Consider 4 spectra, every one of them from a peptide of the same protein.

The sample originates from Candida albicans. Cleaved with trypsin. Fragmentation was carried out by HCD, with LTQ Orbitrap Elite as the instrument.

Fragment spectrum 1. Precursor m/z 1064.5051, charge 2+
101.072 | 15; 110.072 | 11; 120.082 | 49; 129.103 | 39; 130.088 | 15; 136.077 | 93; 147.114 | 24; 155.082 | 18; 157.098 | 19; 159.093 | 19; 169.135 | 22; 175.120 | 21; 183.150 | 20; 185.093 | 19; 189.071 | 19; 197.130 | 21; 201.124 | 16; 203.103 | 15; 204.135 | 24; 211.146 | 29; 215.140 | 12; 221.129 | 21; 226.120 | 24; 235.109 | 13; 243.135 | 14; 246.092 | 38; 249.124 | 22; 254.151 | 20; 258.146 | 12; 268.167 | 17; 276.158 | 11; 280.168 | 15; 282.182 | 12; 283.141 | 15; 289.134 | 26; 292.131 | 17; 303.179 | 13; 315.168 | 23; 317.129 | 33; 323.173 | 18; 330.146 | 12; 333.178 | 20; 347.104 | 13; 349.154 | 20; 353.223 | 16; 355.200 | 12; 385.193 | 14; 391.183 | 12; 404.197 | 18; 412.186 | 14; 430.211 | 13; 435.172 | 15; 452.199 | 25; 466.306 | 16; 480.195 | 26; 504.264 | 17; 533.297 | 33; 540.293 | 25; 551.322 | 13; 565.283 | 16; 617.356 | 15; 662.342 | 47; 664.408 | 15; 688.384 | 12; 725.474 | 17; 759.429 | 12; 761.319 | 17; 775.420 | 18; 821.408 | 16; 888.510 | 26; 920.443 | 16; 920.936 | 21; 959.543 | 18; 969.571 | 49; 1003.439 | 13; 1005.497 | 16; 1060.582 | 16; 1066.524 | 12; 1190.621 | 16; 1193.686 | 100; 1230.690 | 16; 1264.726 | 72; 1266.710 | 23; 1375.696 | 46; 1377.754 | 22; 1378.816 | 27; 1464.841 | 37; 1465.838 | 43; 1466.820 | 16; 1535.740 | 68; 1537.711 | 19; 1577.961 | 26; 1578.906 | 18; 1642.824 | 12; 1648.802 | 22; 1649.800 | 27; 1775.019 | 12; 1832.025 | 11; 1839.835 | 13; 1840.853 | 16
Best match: GMGAYIC[Carbamidomethyl]GEETALIESIEGK
Confidence: 0.99
Close rivals: none
Peaks accounted for:
129.103	y1-H2O
130.088	y1-NH3
136.077	imm Y
147.114	y1
189.071	b2
204.135	y2
246.092	b3
289.134	a4
292.131	int. GAY
315.168	y3-H2O
317.129	b4
333.178	y3
347.104	int. C[Carbamidomethyl]GE
452.199	a5
480.195	b5
533.297	y5
662.342	y6
775.420	y7
888.510	y8
959.543	y9
1060.582	y10
1375.696	y13
1535.740	y14
1648.802	y15
1649.800	y15 isotope

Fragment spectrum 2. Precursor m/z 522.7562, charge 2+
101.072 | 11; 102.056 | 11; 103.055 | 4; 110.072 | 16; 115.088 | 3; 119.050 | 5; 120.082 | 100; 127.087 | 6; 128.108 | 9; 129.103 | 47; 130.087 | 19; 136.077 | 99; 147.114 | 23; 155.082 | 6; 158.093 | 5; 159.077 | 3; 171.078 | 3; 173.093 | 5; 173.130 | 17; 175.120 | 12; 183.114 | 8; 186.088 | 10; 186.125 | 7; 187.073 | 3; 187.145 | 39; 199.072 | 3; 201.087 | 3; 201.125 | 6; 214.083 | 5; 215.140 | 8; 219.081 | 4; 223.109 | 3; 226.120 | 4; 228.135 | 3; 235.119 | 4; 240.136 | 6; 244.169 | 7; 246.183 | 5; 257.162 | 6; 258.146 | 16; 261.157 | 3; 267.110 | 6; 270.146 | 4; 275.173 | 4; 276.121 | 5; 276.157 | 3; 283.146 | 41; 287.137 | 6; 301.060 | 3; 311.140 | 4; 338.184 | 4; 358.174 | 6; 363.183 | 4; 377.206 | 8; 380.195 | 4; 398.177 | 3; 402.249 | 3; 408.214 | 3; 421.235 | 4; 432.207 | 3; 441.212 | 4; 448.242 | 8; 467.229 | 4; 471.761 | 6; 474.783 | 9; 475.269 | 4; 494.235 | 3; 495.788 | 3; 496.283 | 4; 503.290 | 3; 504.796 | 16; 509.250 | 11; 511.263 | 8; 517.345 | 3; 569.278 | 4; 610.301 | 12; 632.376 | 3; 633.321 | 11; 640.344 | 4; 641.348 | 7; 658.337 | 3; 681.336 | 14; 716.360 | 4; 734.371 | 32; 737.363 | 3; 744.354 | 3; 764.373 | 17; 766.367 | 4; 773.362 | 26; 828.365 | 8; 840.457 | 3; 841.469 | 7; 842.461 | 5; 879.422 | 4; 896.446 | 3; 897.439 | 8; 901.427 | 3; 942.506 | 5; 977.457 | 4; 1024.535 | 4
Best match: FYTGQATEK
Confidence: 0.99
Close rivals: none
Peaks accounted for:
101.072	imm Q
102.056	imm E
120.082	imm F
129.103	y1-H2O
130.087	y1-NH3
136.077	imm Y
147.114	y1
258.146	y2-H2O
276.157	y2
283.146	a2
287.137	int. TGQ
311.140	b2
358.174	int. TGQA
377.206	y3
448.242	y4
633.321	y6
716.360	y7-H2O
734.371	y7
879.422	y8-H2O
897.439	y8

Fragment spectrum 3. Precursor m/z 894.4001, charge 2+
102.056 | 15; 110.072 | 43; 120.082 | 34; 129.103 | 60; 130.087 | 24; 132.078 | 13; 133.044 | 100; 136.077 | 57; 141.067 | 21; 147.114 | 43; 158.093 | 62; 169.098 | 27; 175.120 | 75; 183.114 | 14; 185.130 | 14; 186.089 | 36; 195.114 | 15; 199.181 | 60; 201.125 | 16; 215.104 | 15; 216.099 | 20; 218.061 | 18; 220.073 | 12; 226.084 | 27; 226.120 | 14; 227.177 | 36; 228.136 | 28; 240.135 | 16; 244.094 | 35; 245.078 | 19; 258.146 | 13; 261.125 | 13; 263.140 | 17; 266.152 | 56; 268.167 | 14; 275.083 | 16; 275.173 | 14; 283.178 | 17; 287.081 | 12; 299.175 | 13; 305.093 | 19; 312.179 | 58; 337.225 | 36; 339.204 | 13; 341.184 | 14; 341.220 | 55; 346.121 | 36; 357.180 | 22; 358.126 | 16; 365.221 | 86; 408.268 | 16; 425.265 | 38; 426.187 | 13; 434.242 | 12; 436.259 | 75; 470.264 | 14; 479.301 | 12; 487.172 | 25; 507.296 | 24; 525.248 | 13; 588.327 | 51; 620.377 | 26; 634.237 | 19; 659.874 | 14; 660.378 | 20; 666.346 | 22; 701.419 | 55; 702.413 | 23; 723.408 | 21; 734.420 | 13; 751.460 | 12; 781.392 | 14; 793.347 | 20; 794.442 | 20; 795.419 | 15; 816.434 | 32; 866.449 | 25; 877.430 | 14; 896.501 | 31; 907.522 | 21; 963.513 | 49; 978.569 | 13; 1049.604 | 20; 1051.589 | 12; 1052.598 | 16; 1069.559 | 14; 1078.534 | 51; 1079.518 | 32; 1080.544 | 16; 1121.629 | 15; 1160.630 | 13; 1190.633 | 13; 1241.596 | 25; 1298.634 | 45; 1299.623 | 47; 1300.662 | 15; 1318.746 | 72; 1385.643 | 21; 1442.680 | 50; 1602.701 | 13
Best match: NAC[Carbamidomethyl]GSGYDFDIYIHR
Confidence: 0.99
Close rivals: none
Peaks accounted for:
110.072	imm H
120.082	imm F
133.044	imm C(cam)
136.077	imm Y
158.093	a2
175.120	y1
186.089	b2
287.081	int. C[Carbamidomethyl]GS-H2O
305.093	int. C[Carbamidomethyl]GS
312.179	y2
346.121	b3
425.265	y3
588.327	y4
701.419	y5
793.347	y13-NH3²⁺
816.434	y6
963.513	y7
1078.534	y8
1241.596	y9
1298.634	y10
1385.643	y11
1442.680	y12
1602.701	y13

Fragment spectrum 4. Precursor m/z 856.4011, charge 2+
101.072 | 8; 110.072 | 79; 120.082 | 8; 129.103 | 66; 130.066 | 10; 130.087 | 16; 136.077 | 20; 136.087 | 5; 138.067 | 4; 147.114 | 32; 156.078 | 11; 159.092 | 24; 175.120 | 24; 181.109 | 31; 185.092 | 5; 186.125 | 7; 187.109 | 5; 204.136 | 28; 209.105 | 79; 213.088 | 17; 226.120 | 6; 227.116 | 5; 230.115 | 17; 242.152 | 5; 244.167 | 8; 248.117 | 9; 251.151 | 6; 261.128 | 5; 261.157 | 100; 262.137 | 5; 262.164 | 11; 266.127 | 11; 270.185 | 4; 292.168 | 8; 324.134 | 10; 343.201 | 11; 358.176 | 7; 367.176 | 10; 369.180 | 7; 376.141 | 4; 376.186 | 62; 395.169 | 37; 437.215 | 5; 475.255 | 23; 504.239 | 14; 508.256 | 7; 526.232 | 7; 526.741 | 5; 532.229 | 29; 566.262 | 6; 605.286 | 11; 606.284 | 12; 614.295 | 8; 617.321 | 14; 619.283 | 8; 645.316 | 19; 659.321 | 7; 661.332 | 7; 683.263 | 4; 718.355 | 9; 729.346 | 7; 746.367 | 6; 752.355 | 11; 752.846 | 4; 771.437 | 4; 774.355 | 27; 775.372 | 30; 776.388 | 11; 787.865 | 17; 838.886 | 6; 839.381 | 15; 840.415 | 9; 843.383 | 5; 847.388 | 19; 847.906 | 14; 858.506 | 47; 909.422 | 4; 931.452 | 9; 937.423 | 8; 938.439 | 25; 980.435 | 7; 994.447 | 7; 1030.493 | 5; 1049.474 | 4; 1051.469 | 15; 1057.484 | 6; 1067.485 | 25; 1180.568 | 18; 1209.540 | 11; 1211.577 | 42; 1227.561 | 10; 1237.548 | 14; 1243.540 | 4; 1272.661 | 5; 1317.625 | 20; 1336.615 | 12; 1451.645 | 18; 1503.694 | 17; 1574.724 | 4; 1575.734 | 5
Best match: HAGEHLEYGGWVDGGK
Confidence: 0.99
Close rivals: none
Peaks accounted for:
110.072	imm H
129.103	y1-H2O
130.087	y1-NH3
136.077	imm Y
147.114	y1
159.092	imm W
181.109	a2
186.125	y2-H2O
187.109	y2-NH3
204.136	y2
209.105	b2
248.117	b3-H2O
251.151	int. HL
261.157	y3
266.127	b3
324.134	int. GEH
358.176	y4-H2O
367.176	a4
376.186	y4
395.169	b4
437.215	int. GEHL
475.255	y5
526.232	b10²⁺
532.229	b5
617.321	a6
619.283	b11²⁺
645.316	b6
659.321	y12²⁺
661.332	y6
718.355	y7
746.367	a7
752.355	y14²⁺
774.355	b7
775.372	y8
787.865	y15²⁺
847.388	precursor-H2O²⁺
909.422	a8
937.423	b8
938.439	y9
994.447	b9
1049.474	y10-H2O
1051.469	b10
1067.485	y10
1180.568	y11
1237.548	b11
1317.625	y12
1336.615	b12
1451.645	b13
1503.694	y14
1574.724	y15
1575.734	y15 isotope

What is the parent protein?
NADH dehydrogenase [ubiquinone] flavoprotein 1, mitochondrial (NDH51, Q59TD5).

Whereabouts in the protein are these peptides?
NACGSGYDFDIYIHR (187-201), GMGAYICGEETALIESIEGK (202-221), FYTGQATEK (401-409), HAGEHLEYGGWVDGGK (459-474).

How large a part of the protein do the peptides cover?
12% (60 of 490 residues).